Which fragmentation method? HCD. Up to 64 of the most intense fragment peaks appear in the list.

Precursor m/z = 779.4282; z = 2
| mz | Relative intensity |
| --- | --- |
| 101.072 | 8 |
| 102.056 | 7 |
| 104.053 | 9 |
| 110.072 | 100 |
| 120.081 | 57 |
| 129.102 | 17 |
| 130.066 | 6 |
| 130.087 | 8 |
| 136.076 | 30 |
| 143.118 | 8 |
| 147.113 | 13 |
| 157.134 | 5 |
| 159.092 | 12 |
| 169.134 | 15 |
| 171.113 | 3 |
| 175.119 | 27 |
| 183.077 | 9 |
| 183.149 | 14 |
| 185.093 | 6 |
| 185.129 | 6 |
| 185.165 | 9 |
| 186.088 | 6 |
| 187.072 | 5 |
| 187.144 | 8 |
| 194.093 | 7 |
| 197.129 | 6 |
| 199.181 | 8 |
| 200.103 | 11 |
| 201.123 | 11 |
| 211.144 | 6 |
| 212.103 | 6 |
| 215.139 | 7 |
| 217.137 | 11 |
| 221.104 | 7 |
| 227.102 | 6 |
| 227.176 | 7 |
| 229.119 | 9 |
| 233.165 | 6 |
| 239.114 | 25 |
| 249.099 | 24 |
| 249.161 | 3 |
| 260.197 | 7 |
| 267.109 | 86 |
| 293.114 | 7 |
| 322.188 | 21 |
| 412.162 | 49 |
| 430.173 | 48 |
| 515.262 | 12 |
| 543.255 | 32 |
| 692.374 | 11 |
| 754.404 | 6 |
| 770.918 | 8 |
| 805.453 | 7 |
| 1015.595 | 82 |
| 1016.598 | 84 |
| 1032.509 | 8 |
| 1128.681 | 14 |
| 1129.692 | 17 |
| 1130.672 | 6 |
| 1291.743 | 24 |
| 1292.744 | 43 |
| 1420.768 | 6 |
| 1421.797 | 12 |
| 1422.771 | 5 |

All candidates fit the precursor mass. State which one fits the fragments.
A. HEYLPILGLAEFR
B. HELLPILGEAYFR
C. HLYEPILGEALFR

A.

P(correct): 99%
Annotated peaks: 110.072 immonium H; 267.109 b2; 1016.598 y9 13C; 1015.595 y9; 120.081 immonium F; 412.162 b3-H2O; 430.173 b3; 543.255 b4; 136.076 immonium Y; 175.119 y1; 239.114 a2; 1291.743 y11; 249.099 b2-H2O; 322.188 y2; 1129.692 y10 13C; 1128.681 y10; 183.149 int(LP-CO); 515.262 a4; 692.374 y6; 143.118 int(LG-CO); 199.181 int(IL-CO); 770.918 p-NH3++; 102.056 immonium E; 227.176 int(IL); 805.453 y7; 293.114 int(EY); 211.144 int(LP); 185.129 int(LA); 157.134 int(LA-CO); 171.113 int(LG)